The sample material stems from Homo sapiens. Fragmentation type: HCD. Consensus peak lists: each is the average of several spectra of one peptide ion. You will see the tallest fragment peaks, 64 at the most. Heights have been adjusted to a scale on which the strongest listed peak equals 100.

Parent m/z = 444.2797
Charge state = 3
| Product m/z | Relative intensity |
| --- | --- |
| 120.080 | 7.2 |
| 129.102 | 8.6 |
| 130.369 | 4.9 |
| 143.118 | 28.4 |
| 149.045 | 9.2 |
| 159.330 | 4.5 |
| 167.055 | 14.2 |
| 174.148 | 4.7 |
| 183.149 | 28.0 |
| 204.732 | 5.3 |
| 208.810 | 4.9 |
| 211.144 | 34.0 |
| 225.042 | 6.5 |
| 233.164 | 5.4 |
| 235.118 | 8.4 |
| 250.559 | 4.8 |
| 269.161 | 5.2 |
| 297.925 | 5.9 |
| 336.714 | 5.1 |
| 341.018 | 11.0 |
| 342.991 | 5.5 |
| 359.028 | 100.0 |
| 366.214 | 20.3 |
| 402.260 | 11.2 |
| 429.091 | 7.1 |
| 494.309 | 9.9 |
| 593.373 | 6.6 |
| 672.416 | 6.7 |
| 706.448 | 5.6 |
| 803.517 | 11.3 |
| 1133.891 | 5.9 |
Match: GLPLFPLVKPHI
Assignment confidence: very high, 99%
Lower-ranked matches: none in contention
Modified residues: none | Molecular formula: C67H107N15O13 | Theoretical neutral mass: 1329.8173 Da | Bonds covered: 5 of 11 | Source protein: Insulin-degrading enzyme (IDE, P14735) | Protein positions: 1001-1012 | Order not shown by the fragments: G1-F5, P6-L7, H11-I12
Assigned peaks: 269.16: y2 | 366.21: y3 | 494.31: y4 | 593.37: y5 | 803.52: y7 | 402.26: y7++ | 143.12: a2 | 672.42: internal-PLVKPH | 120.08: imm. F